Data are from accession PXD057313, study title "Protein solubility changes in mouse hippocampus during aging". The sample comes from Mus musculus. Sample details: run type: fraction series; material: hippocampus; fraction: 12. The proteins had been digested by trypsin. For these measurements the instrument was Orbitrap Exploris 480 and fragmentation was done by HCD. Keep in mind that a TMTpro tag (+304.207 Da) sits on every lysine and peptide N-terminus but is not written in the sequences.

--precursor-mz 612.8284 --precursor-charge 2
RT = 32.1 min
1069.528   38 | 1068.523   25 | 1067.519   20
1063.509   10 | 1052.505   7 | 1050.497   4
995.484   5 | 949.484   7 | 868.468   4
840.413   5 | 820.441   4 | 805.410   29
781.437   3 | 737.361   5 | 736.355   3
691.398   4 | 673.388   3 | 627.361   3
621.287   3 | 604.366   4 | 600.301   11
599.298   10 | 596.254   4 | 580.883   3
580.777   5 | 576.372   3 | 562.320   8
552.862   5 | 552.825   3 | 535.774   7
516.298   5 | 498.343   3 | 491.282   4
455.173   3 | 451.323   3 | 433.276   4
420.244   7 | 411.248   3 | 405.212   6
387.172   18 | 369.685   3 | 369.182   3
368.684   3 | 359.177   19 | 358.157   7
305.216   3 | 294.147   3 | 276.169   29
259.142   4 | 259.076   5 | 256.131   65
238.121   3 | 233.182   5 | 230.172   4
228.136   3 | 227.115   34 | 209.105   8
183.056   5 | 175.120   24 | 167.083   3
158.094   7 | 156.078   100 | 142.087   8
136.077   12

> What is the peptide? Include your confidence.
DALSEETR - 99%

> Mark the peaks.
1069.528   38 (n/a) | 1068.523   25 (n/a) | 1067.519   20 (n/a)
1063.509   10 (n/a) | 1052.505   7 (n/a) | 1050.497   4 (n/a)
995.484   5 (n/a) | 949.484   7 (b6) | 868.468   4 (n/a)
840.413   5 (n/a) | 820.441   4 (b5) | 805.410   29 (y7)
781.437   3 (n/a) | 737.361   5 (n/a) | 736.355   3 (n/a)
691.398   4 (b4) | 673.388   3 (b4-H2O) | 627.361   3 (n/a)
621.287   3 (y5) | 604.366   4 (b3) | 600.301   11 (n/a)
599.298   10 (n/a) | 596.254   4 (n/a) | 580.883   3 (n/a)
580.777   5 (n/a) | 576.372   3 (a3) | 562.320   8 (n/a)
552.862   5 (n/a) | 552.825   3 (n/a) | 535.774   7 (n/a)
516.298   5 (n/a) | 498.343   3 (n/a) | 491.282   4 (b2)
455.173   3 (n/a) | 451.323   3 (n/a) | 433.276   4 (n/a)
420.244   7 (b1) | 411.248   3 (n/a) | 405.212   6 (y3)
387.172   18 (n/a) | 369.685   3 (n/a) | 369.182   3 (n/a)
368.684   3 (n/a) | 359.177   19 (y6-NH3²⁺) | 358.157   7 (n/a)
305.216   3 (whole tag) | 294.147   3 (n/a) | 276.169   29 (y2)
259.142   4 (y2-NH3) | 259.076   5 (n/a) | 256.131   65 (n/a)
238.121   3 (n/a) | 233.182   5 (n/a) | 230.172   4 (n/a)
228.136   3 (n/a) | 227.115   34 (n/a) | 209.105   8 (n/a)
183.056   5 (n/a) | 175.120   24 (y1) | 167.083   3 (n/a)
158.094   7 (y1-NH3) | 156.078   100 (n/a) | 142.087   8 (n/a)
136.077   12 (n/a)

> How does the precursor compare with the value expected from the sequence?
Against the calculated m/z of 612.8232, the error is +8.5 ppm.